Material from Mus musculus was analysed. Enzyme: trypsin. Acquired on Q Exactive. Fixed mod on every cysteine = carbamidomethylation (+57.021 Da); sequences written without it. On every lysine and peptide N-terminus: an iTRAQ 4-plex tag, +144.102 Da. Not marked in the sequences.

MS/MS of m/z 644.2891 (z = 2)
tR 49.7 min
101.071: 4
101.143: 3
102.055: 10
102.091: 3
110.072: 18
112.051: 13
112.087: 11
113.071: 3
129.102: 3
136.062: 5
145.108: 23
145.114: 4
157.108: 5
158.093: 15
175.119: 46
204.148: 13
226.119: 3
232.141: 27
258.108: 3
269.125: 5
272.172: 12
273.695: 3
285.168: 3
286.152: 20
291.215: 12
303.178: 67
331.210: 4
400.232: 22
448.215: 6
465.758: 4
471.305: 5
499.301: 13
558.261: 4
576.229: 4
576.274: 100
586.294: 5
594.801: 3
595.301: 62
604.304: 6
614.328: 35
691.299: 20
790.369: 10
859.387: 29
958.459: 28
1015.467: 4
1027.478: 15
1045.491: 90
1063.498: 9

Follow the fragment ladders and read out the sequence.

The precursor ion (m/z 644.2891, charge 2+) has a neutral mass of 1286.564 Da.

The y ladder begins at 19.018 (water plus a proton) and is read from the C-terminus:
y1 175.119: +156.101 = R
y2 303.178: +128.059 = Q
y ion 576.274: +273.096 = perhaps C(+57.02) + L/I, or S + W (order unknown)
y ion 691.299: +115.025 = D
y ion 790.369: +99.070 = V
Remaining mass between the last y ion and MH+: 497.20 = a stretch of undetermined residues

b-ion ladder, read starting at the N-terminus, from a single proton (1.007):
b1 232.141: +231.134 = S with the terminal +144.10
b2 331.210: +99.069 = V

From b 331.210, y 790.369 and the neutral mass: 167.00 = S(+79.97)

That gives SVS(+79.97)VD<gap 273.096>QR; these steps do not settle the rest.

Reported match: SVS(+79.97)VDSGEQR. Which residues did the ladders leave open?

Gap 273.096 -> SGE (273.096)
Whole peptide: calculated 1286.563 Da, measured 1286.564.

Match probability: 99%
Peak assignments:
  101.071 imm(Q)
  102.055 imm(E)
  112.087 imm(R-17)
  145.108 cleaved tag
  157.108 y1-18
  158.093 y1-17
  175.119 y1
  204.148 a1
  232.141 b1
  258.108 internal-EQ
  285.168 y2-18
  286.152 y2-17
  303.178 y2
  331.210 b2
  400.232 b3-98
  499.301 b4-98
  558.261 y5-18
  576.274 y5
  595.301 prec-98(2+)
  614.328 b5-98
  691.299 y6
  790.369 y7
  859.387 y8-98
  958.459 y9-98